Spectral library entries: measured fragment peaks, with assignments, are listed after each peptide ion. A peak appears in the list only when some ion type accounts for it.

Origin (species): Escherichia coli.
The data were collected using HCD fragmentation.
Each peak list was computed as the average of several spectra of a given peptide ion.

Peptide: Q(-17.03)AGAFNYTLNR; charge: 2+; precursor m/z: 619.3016
311.135 (100) = b4; 780.400 (97) = y6; 666.357 (70) = y5;
283.140 (69) = a4; 120.081 (57) = imm(F); 503.294 (56) = y4;
927.469 (44) = y7; 215.139 (44) = TL internal; 136.076 (36) = imm(Y);
402.246 (32) = y3; 763.377 (30) = y6-NH3; 289.162 (26) = y2;
175.119 (25) = y1; 262.118 (21) = FN internal; 910.445 (18) = y7-NH3;
197.129 (17) = TL-H2O internal; 212.103 (17) = a3; 458.203 (16) = b5;
430.211 (13) = a5; 735.312 (13) = b7
Assignment confidence: 0.99

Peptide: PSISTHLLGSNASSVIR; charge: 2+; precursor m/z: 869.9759
890.468 (100) = y9; 1003.557 (98) = y10; 1116.637 (60) = y11;
175.119 (49) = y1; 736.399 (41) = b7; 1253.697 (37) = y12;
623.314 (34) = b6; 849.482 (30) = b8; 861.459 (23) = parent-NH3++;
833.449 (17) = y8; 627.351 (17) = y12++; 185.092 (16) = b2;
605.304 (16) = b6-H2O; 595.319 (15) = a6; 1441.772 (14) = y14;
721.392 (14) = y14++; 1354.742 (13) = y13; 708.403 (13) = a7;
777.934 (12) = y15++; 280.165 (11) = b3-H2O; 110.071 (10) = imm(H)
Assignment confidence: 0.99

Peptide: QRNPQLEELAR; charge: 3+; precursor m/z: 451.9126
175.119 (100) = y1; 617.327 (97) = y5; 730.410 (75) = y6;
488.284 (74) = y4; 399.210 (65) = b3; 382.183 (54) = b3-NH3;
624.321 (43) = b5; 359.241 (42) = y3; 101.071 (35) = a1;
496.263 (35) = b4; 226.119 (26) = PQ internal; 246.156 (26) = y2;
102.055 (25) = imm(E); 599.315 (22) = y5-H2O; 268.141 (21) = b2-NH3;
158.093 (19) = y1-NH3; 607.295 (17) = b5-NH3; 112.087 (15) = imm(R-NH3);
303.659 (15) = b5-H2O++; 596.329 (12) = a5; 248.634 (12) = b4++
Assignment confidence: 0.99

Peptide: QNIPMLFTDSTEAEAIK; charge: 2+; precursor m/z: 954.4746
243.109 (100) = b2; 1552.755 (57) = y14; 356.193 (41) = b3;
225.098 (35) = b2-H2O; 226.082 (28) = b2-NH3; 338.182 (24) = b3-H2O;
1211.577 (23) = y11; 1064.512 (19) = y10; 229.100 (18) = PM internal;
436.219 (13) = b4-NH3; 1324.660 (13) = y12; 848.436 (11) = y8;
201.105 (11) = PM-CO internal; 339.166 (11) = b3-NH3; 963.464 (8) = y9;
328.198 (8) = a3; 331.234 (6) = y3; 531.313 (6) = y5;
567.258 (6) = b5-NH3; 147.113 (5) = y1; 215.113 (4) = a2;
1455.699 (4) = y13; 489.250 (4) = PMLF internal; 705.328 (4) = PMLFTD internal;
460.276 (4) = y4; 260.197 (3) = y2
Assignment confidence: 0.99